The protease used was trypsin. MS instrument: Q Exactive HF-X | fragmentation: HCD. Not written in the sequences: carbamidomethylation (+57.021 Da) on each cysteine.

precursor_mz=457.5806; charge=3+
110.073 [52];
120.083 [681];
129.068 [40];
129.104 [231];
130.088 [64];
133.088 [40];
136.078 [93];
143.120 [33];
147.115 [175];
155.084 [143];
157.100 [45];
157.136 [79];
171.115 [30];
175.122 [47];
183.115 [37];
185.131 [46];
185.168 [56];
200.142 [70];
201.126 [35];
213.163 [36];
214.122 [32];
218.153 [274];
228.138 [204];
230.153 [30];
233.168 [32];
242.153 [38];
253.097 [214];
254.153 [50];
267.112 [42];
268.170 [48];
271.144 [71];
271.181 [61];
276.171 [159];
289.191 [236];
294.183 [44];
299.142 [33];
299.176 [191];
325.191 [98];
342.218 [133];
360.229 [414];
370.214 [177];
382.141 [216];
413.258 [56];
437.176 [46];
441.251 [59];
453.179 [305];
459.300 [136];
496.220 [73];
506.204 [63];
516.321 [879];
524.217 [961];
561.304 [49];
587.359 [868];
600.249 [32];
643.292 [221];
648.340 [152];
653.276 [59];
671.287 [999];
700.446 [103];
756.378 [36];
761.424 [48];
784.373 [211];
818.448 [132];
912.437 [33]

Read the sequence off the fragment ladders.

The precursor has m/z 457.5806 and charge 3+, which gives a neutral mass of 1369.720 Da.

y ladder, starting at 19.018 for water plus a proton, read from the C-terminus:
y1 147.115: +128.097 = K
y2 218.153: +71.038 = A
y3 289.191: +71.038 = A
y4 360.229: +71.038 = A
y5 459.300: +99.071 = V
y6 516.321: +57.021 = G
y7 587.359: +71.038 = A
y8 700.446: +113.087 = L/I
MH+ minus the last y ion: 670.28 = a stretch that the mass alone does not identify

b ladder from the N-terminus, baseline proton = 1.007:
b2 253.097: +252.090 = maybe D + H; order not shown
b3 382.141: +129.044 = E
b4 453.179: +71.038 = A
b5 524.217: +71.038 = A
b6 671.287: +147.070 = F
b7 784.373: +113.086 = L/I
b? 912.437: +128.064 = maybe Q, or A + G; order not shown

These steps get as far as [252.090]EAAFLAGVAAAK, leaving the gaps open. Leu and Ile weigh the same, so both are written L.

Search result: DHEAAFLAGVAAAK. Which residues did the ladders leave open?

252.090 = DH (calculated 252.086)
The whole peptide comes to 1369.699 Da, against 1369.720 measured.

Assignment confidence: 0.99
Ion assignments: 147.115 -> y1, 218.153 -> y2, 289.191 -> y3, 360.229 -> y4, 459.300 -> y5, 230.153 -> y5(2+), 516.321 -> y6, 587.359 -> y7, 294.183 -> y7(2+), 700.446 -> y8, 253.097 -> b2, 382.141 -> b3, 453.179 -> b4, 524.217 -> b5, 671.287 -> b6, 784.373 -> b7, 912.437 -> b9, 129.104 -> y1-H2O, 130.088 -> y1-NH3, 200.142 -> y2-H2O, 201.126 -> y2-NH3, 271.181 -> y3-H2O, 342.218 -> y4-H2O, 506.204 -> b5-H2O, 653.276 -> b6-H2O, 496.220 -> a5, 643.292 -> a6, 756.378 -> a7, 129.068 -> int AG, 143.120 -> int VA-CO, 157.100 -> int GV, 157.136 -> int LA-CO, 171.115 -> int VA, 185.131 -> int LA, 214.122 -> int AAA, 228.138 -> int AGV, 242.153 -> int LAG, 267.112 -> int HE, 299.176 -> int AGVA, 110.073 -> imm H, 120.083 -> imm F